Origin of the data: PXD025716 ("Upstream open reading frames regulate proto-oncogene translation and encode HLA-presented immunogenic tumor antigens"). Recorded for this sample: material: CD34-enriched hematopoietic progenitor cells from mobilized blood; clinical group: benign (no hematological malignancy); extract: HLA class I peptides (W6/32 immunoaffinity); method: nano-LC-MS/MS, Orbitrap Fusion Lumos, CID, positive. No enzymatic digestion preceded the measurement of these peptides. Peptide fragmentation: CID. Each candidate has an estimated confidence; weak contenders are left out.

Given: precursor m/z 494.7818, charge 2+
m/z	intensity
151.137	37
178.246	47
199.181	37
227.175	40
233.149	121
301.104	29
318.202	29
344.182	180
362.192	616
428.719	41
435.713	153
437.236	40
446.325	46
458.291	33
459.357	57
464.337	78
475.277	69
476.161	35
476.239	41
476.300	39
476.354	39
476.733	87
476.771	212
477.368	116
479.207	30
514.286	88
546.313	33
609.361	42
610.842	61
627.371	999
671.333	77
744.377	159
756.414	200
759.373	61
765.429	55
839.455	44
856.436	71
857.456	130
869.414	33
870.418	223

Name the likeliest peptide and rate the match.
ILSEALETL
Probability correct: 0.98

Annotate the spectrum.
199.181 = a2, 227.175 = b2, 233.149 = y2, 344.182 = y3-H2O, 362.192 = y3, 475.277 = y4, 514.286 = b5, 546.313 = y5, 609.361 = b6-H2O, 627.371 = b6, 744.377 = y7-H2O, 756.414 = b7, 839.455 = b8-H2O, 857.456 = b8

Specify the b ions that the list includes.
b2, b5, b6, b7 and b8.

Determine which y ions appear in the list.
y2, y3, y4 and y5.

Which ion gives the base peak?
The ion b6 gives the peak at m/z 627.371; it corresponds to the first 6 residues (ILSEAL), charge 1+.